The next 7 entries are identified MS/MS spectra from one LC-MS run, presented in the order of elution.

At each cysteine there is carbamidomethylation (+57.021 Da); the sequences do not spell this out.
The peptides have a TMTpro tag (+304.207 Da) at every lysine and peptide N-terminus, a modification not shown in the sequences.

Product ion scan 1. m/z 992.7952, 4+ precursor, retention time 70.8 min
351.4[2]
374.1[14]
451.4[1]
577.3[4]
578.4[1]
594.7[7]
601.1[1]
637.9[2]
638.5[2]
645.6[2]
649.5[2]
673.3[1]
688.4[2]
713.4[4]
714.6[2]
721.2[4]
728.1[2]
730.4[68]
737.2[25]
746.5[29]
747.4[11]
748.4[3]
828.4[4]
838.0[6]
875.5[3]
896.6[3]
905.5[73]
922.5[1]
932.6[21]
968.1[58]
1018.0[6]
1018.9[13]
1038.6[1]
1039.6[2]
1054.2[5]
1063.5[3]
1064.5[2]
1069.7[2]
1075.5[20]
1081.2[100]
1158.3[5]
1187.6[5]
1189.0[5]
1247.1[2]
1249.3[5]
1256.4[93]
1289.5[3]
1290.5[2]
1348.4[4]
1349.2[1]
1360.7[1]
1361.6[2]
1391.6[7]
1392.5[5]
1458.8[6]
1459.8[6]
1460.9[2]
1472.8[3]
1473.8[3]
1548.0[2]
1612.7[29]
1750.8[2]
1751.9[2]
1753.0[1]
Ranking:
1. KYGGSVGSQPPPVAPEPGPVPSSPSQEPPTK, secure, 99%
Molecular formula: C160[13C]21H286N38[15N]6O54 | Theoretical neutral mass: 3967.1513 Da | Matched intensity: 37% | Precursor neutral mass: 3967.152 Da
Explained peaks:
351.4[2] ?
374.1[14] y_4^2
451.4[1] ?
577.3[4] ?
578.4[1] ?
594.7[7] ?
601.1[1] ?
637.9[2] ?
638.5[2] ?
645.6[2] ?
649.5[2] y_3
673.3[1] ?
688.4[2] ?
713.4[4] ?
714.6[2] ?
721.2[4] ?
728.1[2] ?
730.4[68] y_11^2
737.2[25] b_9^2
746.5[29] y_4
747.4[11] y_4 iso1
748.4[3] ?
828.4[4] ?
838.0[6] ?
875.5[3] y_5
896.6[3] ?
905.5[73] y_15^2
922.5[1] ?
932.6[21] ?
968.1[58] ?
1018.0[6] y_17^2
1018.9[13] ?
1038.6[1] ?
1039.6[2] ?
1054.2[5] ?
1063.5[3] ?
1064.5[2] ?
1069.7[2] ?
1075.5[20] ?
1081.2[100] ?
1158.3[5] ?
1187.6[5] y_8
1189.0[5] ?
1247.1[2] ?
1249.3[5] ?
1256.4[93] ?
1289.5[3] ?
1290.5[2] ?
1348.4[4] ?
1349.2[1] ?
1360.7[1] ?
1361.6[2] ?
1391.6[7] b_23^2
1392.5[5] ?
1458.8[6] y_11
1459.8[6] y_11 iso1
1460.9[2] ?
1472.8[3] b_9
1473.8[3] b_9 iso1
1548.0[2] ?
1612.7[29] ?
1750.8[2] ?
1751.9[2] ?
1753.0[1] ?

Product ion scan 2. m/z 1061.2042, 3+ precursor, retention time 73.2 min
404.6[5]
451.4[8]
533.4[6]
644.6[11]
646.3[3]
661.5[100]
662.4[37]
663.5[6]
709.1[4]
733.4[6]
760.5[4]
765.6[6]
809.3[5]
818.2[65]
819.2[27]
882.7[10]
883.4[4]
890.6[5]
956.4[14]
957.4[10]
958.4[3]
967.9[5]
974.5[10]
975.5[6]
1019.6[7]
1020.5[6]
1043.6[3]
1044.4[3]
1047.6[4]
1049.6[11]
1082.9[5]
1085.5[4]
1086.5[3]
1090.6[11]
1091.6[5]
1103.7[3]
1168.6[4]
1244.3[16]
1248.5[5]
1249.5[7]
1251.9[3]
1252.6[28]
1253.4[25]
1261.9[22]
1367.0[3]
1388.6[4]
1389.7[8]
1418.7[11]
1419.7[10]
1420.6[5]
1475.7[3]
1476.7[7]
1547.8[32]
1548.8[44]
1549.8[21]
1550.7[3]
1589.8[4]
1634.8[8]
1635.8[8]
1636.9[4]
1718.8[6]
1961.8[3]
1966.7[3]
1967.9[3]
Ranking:
1. DAAQEAEAGTGLEPGSNSGQCSVPLK, probable, 90%
Molecular formula: C120[13C]14H219N33[15N]4O49S | Theoretical neutral mass: 3180.5854 Da | Matched intensity: 47% | Precursor neutral mass: 3180.591 Da
Explained peaks:
404.6[5] ?
451.4[8] y_1
533.4[6] ?
644.6[11] y_3-NH3 or b_11-H2O^2
646.3[3] ?
661.5[100] y_3
662.4[37] y_3 iso1
663.5[6] ?
709.1[4] ?
733.4[6] ?
760.5[4] y_4
765.6[6] b_13-H2O^2
809.3[5] ?
818.2[65] y_13^2
819.2[27] ?
882.7[10] y_14^2
883.4[4] ?
890.6[5] b_6
956.4[14] ?
957.4[10] ?
958.4[3] ?
967.9[5] ?
974.5[10] ?
975.5[6] ?
1019.6[7] b_7
1020.5[6] ?
1043.6[3] ?
1044.4[3] ?
1047.6[4] ?
1049.6[11] ?
1082.9[5] ?
1085.5[4] ?
1086.5[3] ?
1090.6[11] b_8
1091.6[5] b_8 iso1
1103.7[3] ?
1168.6[4] ?
1244.3[16] ?
1248.5[5] b_10
1249.5[7] ?
1251.9[3] ?
1252.6[28] ?
1253.4[25] ?
1261.9[22] ?
1367.0[3] ?
1388.6[4] ?
1389.7[8] ?
1418.7[11] b_12
1419.7[10] b_12 iso1
1420.6[5] ?
1475.7[3] ?
1476.7[7] ?
1547.8[32] b_13
1548.8[44] ?
1549.8[21] ?
1550.7[3] ?
1589.8[4] ?
1634.8[8] y_13
1635.8[8] y_13 iso1
1636.9[4] ?
1718.8[6] ?
1961.8[3] ?
1966.7[3] ?
1967.9[3] ?

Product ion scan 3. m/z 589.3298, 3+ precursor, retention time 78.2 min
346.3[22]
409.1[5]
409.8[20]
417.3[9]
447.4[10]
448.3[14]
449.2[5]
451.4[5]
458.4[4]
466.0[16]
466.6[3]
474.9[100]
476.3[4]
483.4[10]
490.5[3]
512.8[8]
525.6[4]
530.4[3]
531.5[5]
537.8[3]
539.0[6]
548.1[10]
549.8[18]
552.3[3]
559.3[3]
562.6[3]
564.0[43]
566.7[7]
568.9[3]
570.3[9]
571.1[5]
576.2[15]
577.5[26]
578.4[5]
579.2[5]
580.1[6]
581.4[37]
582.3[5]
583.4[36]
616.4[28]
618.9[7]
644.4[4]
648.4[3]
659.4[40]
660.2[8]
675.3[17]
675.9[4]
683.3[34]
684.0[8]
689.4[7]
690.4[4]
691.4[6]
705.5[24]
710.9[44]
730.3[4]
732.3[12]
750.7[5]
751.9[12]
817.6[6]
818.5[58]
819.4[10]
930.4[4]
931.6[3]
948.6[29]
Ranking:
1. TLGEIPTYGLAGNR, secure, 99%
Molecular formula: C72[13C]7H129N19[15N]2O24 | Theoretical neutral mass: 1764.9695 Da | Matched intensity: 48% | Precursor neutral mass: 1764.968 Da
Explained peaks:
346.3[22] y_3
409.1[5] ?
409.8[20] ?
417.3[9] y_4
447.4[10] ?
448.3[14] ?
449.2[5] ?
451.4[5] ?
458.4[4] ?
466.0[16] y_9-H2O^2
466.6[3] ?
474.9[100] y_9^2
476.3[4] ?
483.4[10] ?
490.5[3] ?
512.8[8] ?
525.6[4] ?
530.4[3] y_5
531.5[5] y_10^2
537.8[3] ?
539.0[6] ?
548.1[10] ?
549.8[18] ?
552.3[3] ?
559.3[3] ?
562.6[3] ?
564.0[43] ?
566.7[7] ?
568.9[3] ?
570.3[9] y_6-NH3
571.1[5] ?
576.2[15] ?
577.5[26] ?
578.4[5] ?
579.2[5] ?
580.1[6] ?
581.4[37] b_8-H2O^2
582.3[5] ?
583.4[36] precursor-H2O^3
616.4[28] ?
618.9[7] b_9^2
644.4[4] ?
648.4[3] ?
659.4[40] ?
660.2[8] ?
675.3[17] b_10^2
675.9[4] ?
683.3[34] ?
684.0[8] ?
689.4[7] ?
690.4[4] ?
691.4[6] ?
705.5[24] b_4
710.9[44] b_11^2
730.3[4] ?
732.3[12] ?
750.7[5] ?
751.9[12] ?
817.6[6] ?
818.5[58] b_5
819.4[10] b_5 iso1
930.4[4] ?
931.6[3] ?
948.6[29] y_9

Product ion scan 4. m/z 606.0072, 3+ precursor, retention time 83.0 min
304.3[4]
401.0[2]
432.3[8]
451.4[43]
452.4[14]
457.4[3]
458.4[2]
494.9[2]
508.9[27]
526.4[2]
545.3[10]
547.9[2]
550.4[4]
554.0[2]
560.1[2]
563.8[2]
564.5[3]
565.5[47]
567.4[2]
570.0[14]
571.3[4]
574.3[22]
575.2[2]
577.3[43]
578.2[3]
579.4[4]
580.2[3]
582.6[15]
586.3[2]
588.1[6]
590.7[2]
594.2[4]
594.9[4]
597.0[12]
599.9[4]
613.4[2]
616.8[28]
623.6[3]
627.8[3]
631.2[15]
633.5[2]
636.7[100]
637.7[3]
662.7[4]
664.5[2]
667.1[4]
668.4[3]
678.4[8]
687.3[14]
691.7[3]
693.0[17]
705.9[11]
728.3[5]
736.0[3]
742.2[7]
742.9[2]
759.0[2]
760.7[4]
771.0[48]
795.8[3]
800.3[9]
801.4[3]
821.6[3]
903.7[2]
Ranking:
1. MQNPQILAALQER, probable, 90%
Molecular formula: C72[13C]7H135N21[15N]2O23S | Theoretical neutral mass: 1814.9997 Da | Matched intensity: 42% | Precursor neutral mass: 1815.000 Da
Explained peaks:
304.3[4] y_2
401.0[2] ?
432.3[8] y_3
451.4[43] ?
452.4[14] ?
457.4[3] y_8^2
458.4[2] ?
494.9[2] ?
508.9[27] b_6^2
526.4[2] ?
545.3[10] y_4
547.9[2] ?
550.4[4] ?
554.0[2] ?
560.1[2] ?
563.8[2] ?
564.5[3] ?
565.5[47] b_7^2
567.4[2] ?
570.0[14] y_10^2
571.3[4] ?
574.3[22] ?
575.2[2] ?
577.3[43] ?
578.2[3] ?
579.4[4] ?
580.2[3] ?
582.6[15] ?
586.3[2] ?
588.1[6] ?
590.7[2] ?
594.2[4] ?
594.9[4] ?
597.0[12] ?
599.9[4] ?
613.4[2] ?
616.8[28] ?
623.6[3] ?
627.8[3] ?
631.2[15] ?
633.5[2] ?
636.7[100] b_9^2
637.7[3] ?
662.7[4] ?
664.5[2] ?
667.1[4] ?
668.4[3] ?
678.4[8] b_3
687.3[14] y_6
691.7[3] ?
693.0[17] b_10^2
705.9[11] ?
728.3[5] ?
736.0[3] ?
742.2[7] ?
742.9[2] ?
759.0[2] ?
760.7[4] ?
771.0[48] ?
795.8[3] ?
800.3[9] y_7
801.4[3] y_7 iso1
821.6[3] ?
903.7[2] ?

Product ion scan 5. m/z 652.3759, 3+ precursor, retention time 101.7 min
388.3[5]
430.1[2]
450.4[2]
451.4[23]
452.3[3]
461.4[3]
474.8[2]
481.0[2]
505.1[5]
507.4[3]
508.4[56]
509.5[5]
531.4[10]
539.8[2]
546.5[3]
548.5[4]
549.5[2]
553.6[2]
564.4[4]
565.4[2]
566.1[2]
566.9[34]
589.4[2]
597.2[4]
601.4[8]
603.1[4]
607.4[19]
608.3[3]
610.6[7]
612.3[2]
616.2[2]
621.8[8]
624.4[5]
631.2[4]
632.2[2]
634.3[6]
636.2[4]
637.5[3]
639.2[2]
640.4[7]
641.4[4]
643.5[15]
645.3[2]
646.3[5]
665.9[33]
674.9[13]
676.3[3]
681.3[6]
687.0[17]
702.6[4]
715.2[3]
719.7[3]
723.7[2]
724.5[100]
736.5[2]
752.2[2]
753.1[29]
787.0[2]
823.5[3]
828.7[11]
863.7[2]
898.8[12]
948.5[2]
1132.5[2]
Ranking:
1. AICALDLASEVGK, secure, 99%
Molecular formula: C73[13C]14H149N17[15N]4O26S | Theoretical neutral mass: 1954.1054 Da | Matched intensity: 63% | Precursor neutral mass: 1954.106 Da
Explained peaks:
388.3[5] ?
430.1[2] ?
450.4[2] ?
451.4[23] y_1
452.3[3] y_1 iso1
461.4[3] a_2
474.8[2] ?
481.0[2] ?
505.1[5] ?
507.4[3] ?
508.4[56] y_2
509.5[5] y_2 iso1
531.4[10] b_7^2
539.8[2] ?
546.5[3] ?
548.5[4] ?
549.5[2] ?
553.6[2] ?
564.4[4] ?
565.4[2] ?
566.1[2] ?
566.9[34] b_8^2
589.4[2] ?
597.2[4] ?
601.4[8] b_9-H2O^2
603.1[4] ?
607.4[19] y_3
608.3[3] y_3 iso1
610.6[7] ?
612.3[2] ?
616.2[2] ?
621.8[8] ?
624.4[5] ?
631.2[4] ?
632.2[2] ?
634.3[6] ?
636.2[4] ?
637.5[3] ?
639.2[2] ?
640.4[7] ?
641.4[4] ?
643.5[15] ?
645.3[2] ?
646.3[5] ?
665.9[33] b_10-H2O^2
674.9[13] b_10^2
676.3[3] ?
681.3[6] ?
687.0[17] ?
702.6[4] ?
715.2[3] ?
719.7[3] ?
723.7[2] ?
724.5[100] b_11^2
736.5[2] ?
752.2[2] ?
753.1[29] b_12^2
787.0[2] ?
823.5[3] y_5
828.7[11] ?
863.7[2] ?
898.8[12] ?
948.5[2] b_6
1132.5[2] ?

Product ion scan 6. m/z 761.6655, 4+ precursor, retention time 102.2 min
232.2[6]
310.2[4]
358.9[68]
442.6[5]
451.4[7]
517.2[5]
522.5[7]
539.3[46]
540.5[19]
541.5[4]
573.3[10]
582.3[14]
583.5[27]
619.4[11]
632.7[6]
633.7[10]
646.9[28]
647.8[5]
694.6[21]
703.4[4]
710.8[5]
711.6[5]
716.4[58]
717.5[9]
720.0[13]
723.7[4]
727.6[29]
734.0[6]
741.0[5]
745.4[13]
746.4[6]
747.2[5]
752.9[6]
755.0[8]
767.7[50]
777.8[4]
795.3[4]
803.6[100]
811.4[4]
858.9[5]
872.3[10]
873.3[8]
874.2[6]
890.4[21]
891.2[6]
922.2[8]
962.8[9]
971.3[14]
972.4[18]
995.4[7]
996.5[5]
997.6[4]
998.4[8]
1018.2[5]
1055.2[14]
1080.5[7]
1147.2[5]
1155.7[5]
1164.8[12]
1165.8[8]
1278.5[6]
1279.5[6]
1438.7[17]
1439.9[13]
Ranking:
1. FELPMGTTEQPPLPQQTQPPAK, probable, 90%
Molecular formula: C125[13C]14H221N29[15N]4O40S | Theoretical neutral mass: 3042.6345 Da | Matched intensity: 42% | Precursor neutral mass: 3042.633 Da
Explained peaks:
232.2[6] ?
310.2[4] y_3^2
358.9[68] y_4^2
442.6[5] ?
451.4[7] y_1
517.2[5] ?
522.5[7] y_2
539.3[46] ?
540.5[19] ?
541.5[4] ?
573.3[10] ?
582.3[14] ?
583.5[27] ?
619.4[11] y_3
632.7[6] ?
633.7[10] ?
646.9[28] ?
647.8[5] ?
694.6[21] b_3
703.4[4] ?
710.8[5] ?
711.6[5] ?
716.4[58] y_4
717.5[9] y_4 iso1
720.0[13] b_10^2
723.7[4] ?
727.6[29] ?
734.0[6] ?
741.0[5] ?
745.4[13] ?
746.4[6] ?
747.2[5] ?
752.9[6] ?
755.0[8] y_11^2
767.7[50] ?
777.8[4] ?
795.3[4] ?
803.6[100] y_12^2
811.4[4] ?
858.9[5] ?
872.3[10] ?
873.3[8] ?
874.2[6] ?
890.4[21] ?
891.2[6] ?
922.2[8] b_14^2
962.8[9] ?
971.3[14] ?
972.4[18] ?
995.4[7] ?
996.5[5] ?
997.6[4] ?
998.4[8] ?
1018.2[5] ?
1055.2[14] ?
1080.5[7] b_7
1147.2[5] ?
1155.7[5] b_18-H2O^2
1164.8[12] b_18^2
1165.8[8] ?
1278.5[6] ?
1279.5[6] ?
1438.7[17] b_10
1439.9[13] b_10 iso1

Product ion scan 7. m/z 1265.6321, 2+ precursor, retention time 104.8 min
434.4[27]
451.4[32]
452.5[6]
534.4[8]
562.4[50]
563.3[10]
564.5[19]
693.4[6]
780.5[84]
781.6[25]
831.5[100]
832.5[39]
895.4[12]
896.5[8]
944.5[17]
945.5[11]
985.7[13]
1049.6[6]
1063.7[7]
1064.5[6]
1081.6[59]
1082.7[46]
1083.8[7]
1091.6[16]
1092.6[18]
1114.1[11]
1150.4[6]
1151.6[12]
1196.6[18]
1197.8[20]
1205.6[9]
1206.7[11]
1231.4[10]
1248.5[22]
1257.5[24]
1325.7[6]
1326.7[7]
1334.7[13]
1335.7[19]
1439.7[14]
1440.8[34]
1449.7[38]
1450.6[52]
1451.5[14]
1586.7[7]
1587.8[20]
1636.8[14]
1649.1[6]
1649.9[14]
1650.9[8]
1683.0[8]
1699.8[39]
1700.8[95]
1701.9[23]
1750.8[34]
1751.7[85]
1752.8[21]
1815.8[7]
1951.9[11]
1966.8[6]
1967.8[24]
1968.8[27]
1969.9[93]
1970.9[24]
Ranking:
1. EQPGDLFNEDWDSELK, secure, 99%
Molecular formula: C100[13C]14H170N22[15N]4O38 | Theoretical neutral mass: 2529.2520 Da | Matched intensity: 52% | Precursor neutral mass: 2529.250 Da
Explained peaks:
434.4[27] b_1 or y_1-NH3
451.4[32] y_1
452.5[6] y_1 iso1
534.4[8] a_2
562.4[50] b_2
563.3[10] b_2 iso1
564.5[19] y_2
693.4[6] y_3
780.5[84] y_4
781.6[25] y_4 iso1
831.5[100] b_5
832.5[39] b_5 iso1
895.4[12] y_5
896.5[8] y_5 iso1
944.5[17] b_6
945.5[11] b_6 iso1
985.7[13] ?
1049.6[6] ?
1063.7[7] ?
1064.5[6] ?
1081.6[59] y_6
1082.7[46] y_6 iso1
1083.8[7] ?
1091.6[16] b_7
1092.6[18] ?
1114.1[11] ?
1150.4[6] ?
1151.6[12] ?
1196.6[18] y_7
1197.8[20] ?
1205.6[9] b_8
1206.7[11] ?
1231.4[10] ?
1248.5[22] ?
1257.5[24] precursor-NH3^2
1325.7[6] y_8
1326.7[7] ?
1334.7[13] b_9
1335.7[19] ?
1439.7[14] y_9
1440.8[34] ?
1449.7[38] b_10
1450.6[52] ?
1451.5[14] ?
1586.7[7] y_10
1587.8[20] ?
1636.8[14] ?
1649.1[6] ?
1649.9[14] ?
1650.9[8] ?
1683.0[8] y_11-NH3
1699.8[39] y_11
1700.8[95] ?
1701.9[23] ?
1750.8[34] b_12
1751.7[85] ?
1752.8[21] ?
1815.8[7] ?
1951.9[11] y_14-NH3
1966.8[6] b_14
1967.8[24] ?
1968.8[27] ?
1969.9[93] ?
1970.9[24] ?

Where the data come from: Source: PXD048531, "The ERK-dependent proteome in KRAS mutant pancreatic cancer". The sample comes from Homo sapiens. Sample details: material: cultured cells; health: pancreatic ductal adenocarcinoma (KRAS mutant); extract: total peptides (global proteome); multiplexed conditions: SCH772984 1 uM vs vehicle (DMSO), 1 h and 24 h; fraction: 8. Proteins were digested with trypsin. Note that the data were acquired on Orbitrap Fusion Lumos with CID fragmentation. Low-resolution MS/MS; allow 0.5 m/z on fragment masses.